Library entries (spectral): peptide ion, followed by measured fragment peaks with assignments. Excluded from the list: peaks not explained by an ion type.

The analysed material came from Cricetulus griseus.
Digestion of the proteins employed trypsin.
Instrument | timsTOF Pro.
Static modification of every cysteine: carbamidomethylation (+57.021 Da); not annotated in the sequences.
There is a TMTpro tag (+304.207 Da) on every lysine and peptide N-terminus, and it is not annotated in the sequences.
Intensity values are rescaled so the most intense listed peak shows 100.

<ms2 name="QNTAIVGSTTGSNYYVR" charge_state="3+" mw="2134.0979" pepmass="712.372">
<peak_list>
<pt mz="136.075" intensity="58" label="Y immonium"/>
<pt mz="257.157" intensity="48" label="y2-NH3"/>
<pt mz="433.271" intensity="20" label="b1"/>
<pt mz="547.313" intensity="21" label="b2"/>
<pt mz="600.307" intensity="5" label="y4"/>
<pt mz="630.351" intensity="15" label="b3-H2O"/>
<pt mz="648.359" intensity="41" label="b3"/>
<pt mz="691.401" intensity="15" label="a4"/>
<pt mz="701.391" intensity="15" label="b4-H2O"/>
<pt mz="702.365" intensity="5" label="b4-NH3"/>
<pt mz="714.355" intensity="9" label="y5"/>
<pt mz="719.398" intensity="100" label="b4"/>
<pt mz="801.387" intensity="17" label="y6"/>
<pt mz="832.479" intensity="45" label="b5"/>
<pt mz="858.409" intensity="36" label="y7"/>
<pt mz="931.553" intensity="10" label="b6"/>
<pt mz="959.460" intensity="24" label="y8"/>
<pt mz="1060.499" intensity="12" label="y9"/>
<pt mz="1147.536" intensity="10" label="y10"/>
<pt mz="1187.541" intensity="6" label="y11-NH3"/>
<pt mz="1204.555" intensity="28" label="y11"/>
<pt mz="1285.617" intensity="3" label="y12-H2O"/>
<pt mz="1303.624" intensity="8" label="y12"/>
</peak_list>
</ms2>
Chance of being right: 0.99

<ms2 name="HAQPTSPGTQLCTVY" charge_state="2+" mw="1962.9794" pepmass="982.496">
<peak_list>
<pt mz="513.316" intensity="33" label="b2"/>
<pt mz="641.364" intensity="70" label="b3"/>
<pt mz="822.448" intensity="11" label="b5-NH3"/>
<pt mz="839.464" intensity="12" label="b5"/>
<pt mz="926.499" intensity="62" label="b6"/>
<pt mz="973.504" intensity="10" label="precursor-H2O++"/>
<pt mz="1038.490" intensity="20" label="y9"/>
<pt mz="1309.678" intensity="100" label="b10"/>
<pt mz="1394.761" intensity="10" label="a11"/>
<pt mz="1422.757" intensity="50" label="b11"/>
<pt mz="1582.790" intensity="56" label="b12"/>
<pt mz="1665.817" intensity="31" label="b13-H2O"/>
<pt mz="1683.833" intensity="34" label="b13"/>
<pt mz="1765.908" intensity="35" label="b14-NH3"/>
<pt mz="1782.922" intensity="20" label="b14"/>
</peak_list>
</ms2>
Chance of being right: 0.99

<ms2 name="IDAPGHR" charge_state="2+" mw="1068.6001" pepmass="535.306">
<peak_list>
<pt mz="110.072" intensity="100" label="H immonium"/>
<pt mz="175.118" intensity="18" label="y1"/>
<pt mz="292.139" intensity="2" label="int(PGH)"/>
<pt mz="295.149" intensity="4" label="y2-NH3"/>
<pt mz="352.174" intensity="4" label="y3-NH3"/>
<pt mz="390.304" intensity="2" label="a1"/>
<pt mz="418.296" intensity="4" label="b1"/>
<pt mz="449.225" intensity="20" label="y4-NH3"/>
<pt mz="466.252" intensity="7" label="y4"/>
<pt mz="520.262" intensity="10" label="y5-NH3"/>
<pt mz="533.324" intensity="8" label="b2"/>
<pt mz="537.286" intensity="46" label="y5"/>
<pt mz="604.357" intensity="5" label="b3"/>
<pt mz="635.292" intensity="3" label="y6-NH3"/>
<pt mz="652.312" intensity="3" label="y6"/>
<pt mz="701.406" intensity="2" label="b4"/>
</peak_list>
</ms2>
Chance of being right: 0.98